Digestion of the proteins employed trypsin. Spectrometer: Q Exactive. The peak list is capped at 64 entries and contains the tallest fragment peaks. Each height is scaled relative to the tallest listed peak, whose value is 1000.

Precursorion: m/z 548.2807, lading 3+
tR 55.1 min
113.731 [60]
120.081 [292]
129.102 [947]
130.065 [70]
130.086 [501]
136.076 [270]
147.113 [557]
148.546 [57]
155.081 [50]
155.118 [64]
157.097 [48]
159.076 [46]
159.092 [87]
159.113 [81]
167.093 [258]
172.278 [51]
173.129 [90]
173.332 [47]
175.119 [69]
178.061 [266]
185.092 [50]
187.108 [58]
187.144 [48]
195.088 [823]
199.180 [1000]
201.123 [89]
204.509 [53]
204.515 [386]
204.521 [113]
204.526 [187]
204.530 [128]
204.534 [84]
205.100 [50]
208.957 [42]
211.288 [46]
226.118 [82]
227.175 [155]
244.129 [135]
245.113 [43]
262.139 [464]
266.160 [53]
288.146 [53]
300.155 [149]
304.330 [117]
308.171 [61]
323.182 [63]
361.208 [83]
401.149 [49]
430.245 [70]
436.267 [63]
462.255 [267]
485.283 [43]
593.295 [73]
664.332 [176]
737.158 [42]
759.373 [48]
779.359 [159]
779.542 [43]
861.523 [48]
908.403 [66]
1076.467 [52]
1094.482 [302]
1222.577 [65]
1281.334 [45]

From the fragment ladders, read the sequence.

The precursor, m/z 548.2807 with charge state 3+, has neutral mass 1641.820 Da.

y series, read from the C-terminus, beginning at water plus a proton (19.018):
y1 147.113: +128.095 = K
y2 262.139: +115.026 = D
y3 361.208: +99.069 = V
y4 462.255: +101.047 = T
y5 593.295: +131.040 = M
y6 664.332: +71.037 = A
y7 779.359: +115.027 = D
y8 908.403: +129.044 = E
y9 1094.482: +186.079 = W
y10 1222.577: +128.095 = K
Remaining mass between the last y ion and MH+: 420.25 = an unread stretch

Sequence with mass gaps: [420.25 Da]KWEDAMTVDK.

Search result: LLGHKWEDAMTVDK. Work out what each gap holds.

420.25: LLGH, 420.249 by calculation
Peptide mass: 1641.818 Da (calculated).

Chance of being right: 0.99
Assignments:
y1-H2O 129.102
y1-NH3 130.086
y1 147.113
imm. W 159.092
internal GH-CO 167.093
internal TV-CO 173.129
internal GH 195.088
a2 199.180
internal TV 201.123
b2 227.175
y2-H2O 244.129
y2-NH3 245.113
y2 262.139
internal HK 266.160
y5-H2O 2+ 288.146
internal LGH 308.171
internal GHK 323.182
y3 361.208
internal LGHK 436.267
y4 462.255
y5 593.295
y6 664.332
y7 779.359
y8 908.403
y9-H2O 1076.467
y9 1094.482
y10 1222.577